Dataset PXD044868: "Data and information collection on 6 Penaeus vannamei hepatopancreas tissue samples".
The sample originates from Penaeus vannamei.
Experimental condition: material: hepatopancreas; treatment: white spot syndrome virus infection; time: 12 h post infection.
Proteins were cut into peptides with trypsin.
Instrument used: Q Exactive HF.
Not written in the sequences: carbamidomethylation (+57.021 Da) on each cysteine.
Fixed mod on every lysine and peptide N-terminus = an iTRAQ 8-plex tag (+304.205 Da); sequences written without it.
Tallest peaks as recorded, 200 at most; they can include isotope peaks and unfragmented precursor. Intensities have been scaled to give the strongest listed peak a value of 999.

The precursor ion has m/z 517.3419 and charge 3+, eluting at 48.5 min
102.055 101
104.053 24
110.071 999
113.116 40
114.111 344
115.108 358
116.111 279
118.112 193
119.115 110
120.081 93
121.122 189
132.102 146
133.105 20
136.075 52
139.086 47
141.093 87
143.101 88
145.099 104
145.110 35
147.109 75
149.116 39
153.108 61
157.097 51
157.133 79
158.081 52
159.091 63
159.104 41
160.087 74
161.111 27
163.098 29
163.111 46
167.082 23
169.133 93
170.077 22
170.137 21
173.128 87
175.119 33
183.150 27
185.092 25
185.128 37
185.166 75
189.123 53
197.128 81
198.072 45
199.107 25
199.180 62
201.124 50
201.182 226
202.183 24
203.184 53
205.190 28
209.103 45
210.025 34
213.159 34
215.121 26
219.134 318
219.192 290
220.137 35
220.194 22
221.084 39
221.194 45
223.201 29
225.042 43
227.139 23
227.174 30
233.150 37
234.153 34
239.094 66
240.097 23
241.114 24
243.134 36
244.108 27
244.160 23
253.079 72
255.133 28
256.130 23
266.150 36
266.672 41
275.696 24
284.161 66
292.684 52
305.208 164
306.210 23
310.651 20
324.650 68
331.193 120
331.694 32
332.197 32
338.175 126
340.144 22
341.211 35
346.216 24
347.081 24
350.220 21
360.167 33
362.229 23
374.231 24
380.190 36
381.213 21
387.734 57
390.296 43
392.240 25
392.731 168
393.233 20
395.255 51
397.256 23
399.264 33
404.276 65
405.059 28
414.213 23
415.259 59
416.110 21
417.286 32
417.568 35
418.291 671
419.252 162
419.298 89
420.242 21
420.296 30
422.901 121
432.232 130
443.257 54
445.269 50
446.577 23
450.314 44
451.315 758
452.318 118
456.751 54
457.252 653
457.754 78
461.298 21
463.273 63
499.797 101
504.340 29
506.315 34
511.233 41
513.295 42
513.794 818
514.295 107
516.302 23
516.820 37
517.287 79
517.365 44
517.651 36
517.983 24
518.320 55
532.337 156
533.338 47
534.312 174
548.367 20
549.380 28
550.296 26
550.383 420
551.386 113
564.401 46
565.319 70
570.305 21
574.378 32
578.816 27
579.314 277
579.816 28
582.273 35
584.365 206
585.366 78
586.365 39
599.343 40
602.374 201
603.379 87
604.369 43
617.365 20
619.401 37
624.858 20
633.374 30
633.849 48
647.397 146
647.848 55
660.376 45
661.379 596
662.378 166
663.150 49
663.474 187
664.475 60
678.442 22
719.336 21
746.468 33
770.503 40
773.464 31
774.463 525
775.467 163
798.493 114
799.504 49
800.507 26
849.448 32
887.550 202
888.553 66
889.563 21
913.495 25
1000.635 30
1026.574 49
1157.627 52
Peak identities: imm E = 102.055 | reporter = 113.116 | reporter = 114.111 | reporter = 115.108 | reporter = 116.111 | reporter = 118.112 | reporter = 119.115 | reporter = 121.122 | y2++ = 275.696 | b1 = 419.252 | y1 = 451.315 | y1 iso1 = 452.318 | a2 = 504.340 | b2 = 532.337 | b2 iso1 = 533.338 | y2 = 550.383 | y2 iso1 = 551.386 | b3 = 661.379 | b3 iso1 = 662.378 | y3 = 663.474 | y3 iso1 = 664.475 | a4 = 746.468 | b4 = 774.463 | b4 iso1 = 775.467 | b5 = 887.550 | b5 iso1 = 888.553 | b5 iso2 = 889.563 | b6 = 1000.635
Proposed sequence: NIELILVK - 99%
Modifications: only the fixed ones
Monoisotopic mass: 1549.0064 Da
Precursor error: -1.7 ppm
Share of listed intensity explained: 31%
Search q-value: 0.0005
Species: Penaeus vannamei
Precursor neutral mass: 1549.004 Da
Residues whose order the peaks leave open: none